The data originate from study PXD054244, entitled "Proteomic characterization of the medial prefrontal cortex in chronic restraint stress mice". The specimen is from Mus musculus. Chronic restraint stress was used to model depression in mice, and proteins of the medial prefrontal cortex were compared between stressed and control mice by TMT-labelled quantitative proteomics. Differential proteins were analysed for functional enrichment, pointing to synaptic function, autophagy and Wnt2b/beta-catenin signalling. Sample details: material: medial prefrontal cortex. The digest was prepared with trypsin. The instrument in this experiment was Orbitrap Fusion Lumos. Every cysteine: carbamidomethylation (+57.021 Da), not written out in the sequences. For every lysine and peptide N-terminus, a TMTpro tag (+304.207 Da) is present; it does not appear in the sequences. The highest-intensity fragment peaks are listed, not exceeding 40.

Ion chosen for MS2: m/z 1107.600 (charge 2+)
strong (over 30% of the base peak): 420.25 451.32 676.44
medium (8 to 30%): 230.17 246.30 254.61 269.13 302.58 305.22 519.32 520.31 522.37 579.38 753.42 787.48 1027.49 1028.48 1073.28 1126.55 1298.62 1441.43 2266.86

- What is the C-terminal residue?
  Lysine [K].

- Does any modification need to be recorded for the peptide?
  No.

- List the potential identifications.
  DVFSCNVGNLQPGAK, probability 99%

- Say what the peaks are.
  305.22 is intact tag; 420.25 is b1; 451.32 is y1; 519.32 is b2; 522.37 is y2; 579.38 is y3; 676.44 is y4; 753.42 is b4; 787.48 is y5-NH3; 1027.49 is b6; 1126.55 is b7

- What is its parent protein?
  von Willebrand factor A domain-containing protein 5A (Vwa5a, Q99KC8), residues 108 to 122.

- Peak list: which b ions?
  b1, b2, b4, b6 and b7.

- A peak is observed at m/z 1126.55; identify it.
  The signal at m/z 1126.55 is annotated b7: the first 7 residues (DVFSCNV), charge 1+.